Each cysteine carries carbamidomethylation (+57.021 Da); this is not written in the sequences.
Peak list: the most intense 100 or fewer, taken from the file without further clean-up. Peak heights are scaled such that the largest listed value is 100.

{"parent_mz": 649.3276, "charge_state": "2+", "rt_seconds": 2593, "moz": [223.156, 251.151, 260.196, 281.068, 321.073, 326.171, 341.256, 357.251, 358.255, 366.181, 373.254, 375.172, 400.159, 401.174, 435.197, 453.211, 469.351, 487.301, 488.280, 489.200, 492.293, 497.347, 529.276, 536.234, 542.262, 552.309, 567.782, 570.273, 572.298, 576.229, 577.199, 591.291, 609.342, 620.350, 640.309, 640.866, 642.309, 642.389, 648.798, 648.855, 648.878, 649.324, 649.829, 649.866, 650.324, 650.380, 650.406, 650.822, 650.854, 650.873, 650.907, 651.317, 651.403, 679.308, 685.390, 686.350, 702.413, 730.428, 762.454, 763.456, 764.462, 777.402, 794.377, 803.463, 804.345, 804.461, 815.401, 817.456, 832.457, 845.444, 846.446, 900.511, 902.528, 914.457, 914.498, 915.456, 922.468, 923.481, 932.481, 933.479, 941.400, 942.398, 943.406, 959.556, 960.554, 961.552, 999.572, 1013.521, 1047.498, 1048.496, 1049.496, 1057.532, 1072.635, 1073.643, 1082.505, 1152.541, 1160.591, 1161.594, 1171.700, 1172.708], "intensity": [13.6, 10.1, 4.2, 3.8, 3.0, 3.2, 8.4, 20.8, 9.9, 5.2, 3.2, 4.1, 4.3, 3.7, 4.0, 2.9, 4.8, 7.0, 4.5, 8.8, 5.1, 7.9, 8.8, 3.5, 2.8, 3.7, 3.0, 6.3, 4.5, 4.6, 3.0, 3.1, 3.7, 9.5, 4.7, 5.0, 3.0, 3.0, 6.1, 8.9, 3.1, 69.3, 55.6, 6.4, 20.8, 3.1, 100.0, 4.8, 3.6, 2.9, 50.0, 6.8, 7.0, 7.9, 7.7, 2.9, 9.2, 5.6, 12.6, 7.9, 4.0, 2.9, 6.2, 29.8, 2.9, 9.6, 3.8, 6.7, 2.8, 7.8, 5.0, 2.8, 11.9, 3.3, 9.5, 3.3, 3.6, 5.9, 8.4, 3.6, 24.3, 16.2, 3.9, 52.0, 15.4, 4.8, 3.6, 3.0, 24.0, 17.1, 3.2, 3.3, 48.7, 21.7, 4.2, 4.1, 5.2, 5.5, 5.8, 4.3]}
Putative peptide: unknown
Precursor neutral mass: 1296.641 Da

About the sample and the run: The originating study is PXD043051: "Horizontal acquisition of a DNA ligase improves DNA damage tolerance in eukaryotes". The origin of the sample is Adineta vaga. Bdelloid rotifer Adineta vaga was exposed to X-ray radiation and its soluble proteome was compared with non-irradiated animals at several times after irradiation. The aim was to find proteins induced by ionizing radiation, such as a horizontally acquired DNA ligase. Recorded for this sample: material: whole animal soluble protein extract. For digestion, trypsin was used. The peptides were measured on timsTOF Pro.